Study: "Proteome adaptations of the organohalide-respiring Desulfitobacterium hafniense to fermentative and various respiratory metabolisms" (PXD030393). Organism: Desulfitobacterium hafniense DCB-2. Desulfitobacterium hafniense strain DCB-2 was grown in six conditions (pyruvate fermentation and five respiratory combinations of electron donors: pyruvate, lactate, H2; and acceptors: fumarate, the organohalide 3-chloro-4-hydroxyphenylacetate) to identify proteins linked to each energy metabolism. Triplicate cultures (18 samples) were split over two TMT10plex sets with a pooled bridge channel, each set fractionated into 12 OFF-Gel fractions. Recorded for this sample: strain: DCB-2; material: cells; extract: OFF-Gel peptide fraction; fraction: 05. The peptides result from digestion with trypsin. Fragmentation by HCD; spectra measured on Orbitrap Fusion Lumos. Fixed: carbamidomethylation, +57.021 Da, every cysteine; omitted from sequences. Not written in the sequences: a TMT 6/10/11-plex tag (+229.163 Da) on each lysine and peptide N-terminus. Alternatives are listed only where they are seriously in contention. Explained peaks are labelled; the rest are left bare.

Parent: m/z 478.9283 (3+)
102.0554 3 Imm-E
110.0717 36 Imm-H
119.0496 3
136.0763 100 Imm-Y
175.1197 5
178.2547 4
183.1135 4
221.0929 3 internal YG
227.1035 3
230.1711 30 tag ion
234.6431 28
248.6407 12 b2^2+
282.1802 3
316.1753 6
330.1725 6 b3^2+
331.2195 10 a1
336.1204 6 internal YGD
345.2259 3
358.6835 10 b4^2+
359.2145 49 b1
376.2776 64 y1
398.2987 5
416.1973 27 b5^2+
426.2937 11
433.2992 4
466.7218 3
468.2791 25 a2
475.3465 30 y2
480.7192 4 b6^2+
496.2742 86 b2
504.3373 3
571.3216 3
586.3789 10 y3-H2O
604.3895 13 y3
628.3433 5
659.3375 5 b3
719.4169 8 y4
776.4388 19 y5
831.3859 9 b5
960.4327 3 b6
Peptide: EHYGDQ[Deamidated]VK, 0.99
Error: +5.2 ppm | Share of listed intensity explained: 86% | Bond coverage: 7 of 7 | Source protein: IMP dehydrogenase (Dhaf_3214, B8G1I1)